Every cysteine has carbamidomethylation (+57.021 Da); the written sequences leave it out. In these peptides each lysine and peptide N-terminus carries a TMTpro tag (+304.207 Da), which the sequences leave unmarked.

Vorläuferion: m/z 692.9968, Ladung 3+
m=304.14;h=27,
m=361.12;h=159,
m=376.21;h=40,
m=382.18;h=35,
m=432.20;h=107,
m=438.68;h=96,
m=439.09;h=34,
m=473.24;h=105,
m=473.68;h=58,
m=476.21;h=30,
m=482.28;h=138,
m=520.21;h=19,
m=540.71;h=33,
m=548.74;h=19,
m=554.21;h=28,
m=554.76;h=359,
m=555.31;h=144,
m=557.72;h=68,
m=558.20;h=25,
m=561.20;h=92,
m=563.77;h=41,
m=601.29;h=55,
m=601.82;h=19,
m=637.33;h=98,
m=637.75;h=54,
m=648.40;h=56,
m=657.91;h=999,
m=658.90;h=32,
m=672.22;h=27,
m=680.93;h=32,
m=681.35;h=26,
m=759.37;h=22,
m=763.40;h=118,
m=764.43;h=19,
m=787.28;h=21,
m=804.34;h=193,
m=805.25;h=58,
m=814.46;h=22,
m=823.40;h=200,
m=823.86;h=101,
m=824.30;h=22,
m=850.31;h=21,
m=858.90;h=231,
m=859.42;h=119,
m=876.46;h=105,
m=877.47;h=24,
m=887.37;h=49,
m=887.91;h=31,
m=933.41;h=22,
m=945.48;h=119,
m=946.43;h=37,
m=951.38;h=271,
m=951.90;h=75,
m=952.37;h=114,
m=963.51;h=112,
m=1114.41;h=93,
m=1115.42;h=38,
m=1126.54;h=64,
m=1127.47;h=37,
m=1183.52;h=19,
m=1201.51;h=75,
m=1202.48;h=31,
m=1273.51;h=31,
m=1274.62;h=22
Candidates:
  ASGQDLSYFDQEAGER - 0.99
Mods: only the fixed ones
Formula: C82[13C]7H134N22[15N]2O33
Monoisotopic mass: 2075.9721 Da
Mass error: -1.7 ppm
Share of listed intensity explained: 79%
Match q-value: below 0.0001
Protein: Glycine--tRNA ligase (glyQS, A0ABY3WQY6)
Protein positions: 299-314
Species: Streptomyces formicae
Neutral mass: 2075.969 Da
Labelled peaks:
304.14,y2
361.12,y3
376.21,b1
432.20,y4
438.68,b6^2
476.21,y8^2
482.28,b7^2
520.21,b3
554.76,b8-H2O^2
557.72,y9^2
561.20,y5
563.77,b8^2
601.29,y10^2
637.33,b9^2
648.40,b4
657.91,y11^2
763.40,b5
764.43,b5+i
787.28,y7-NH3
804.34,y7
805.25,y7+i
814.46,b12-H2O^2
823.40,b12^2
858.90,b13^2
876.46,b6
877.47,b6+i
887.37,b14^2
933.41,y8-H2O
945.48,b7-H2O
951.38,y8
951.90,b15^2
963.51,b7
1114.41,y9
1115.42,y9+i
1126.54,b8
1127.47,b8+i
1201.51,y10
1202.48,y10+i
1273.51,b9
1274.62,b9+i

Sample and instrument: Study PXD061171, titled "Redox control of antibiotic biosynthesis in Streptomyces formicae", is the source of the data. The sample derives from Streptomyces formicae. The sample: material: whole-cell biomass; medium: SFM agar; time: 5 days growth. Peptides were generated by digestion with trypsin. Fragmentation: CID; instrument: Orbitrap Eclipse. Low-resolution MS/MS; allow 0.5 m/z on fragment masses.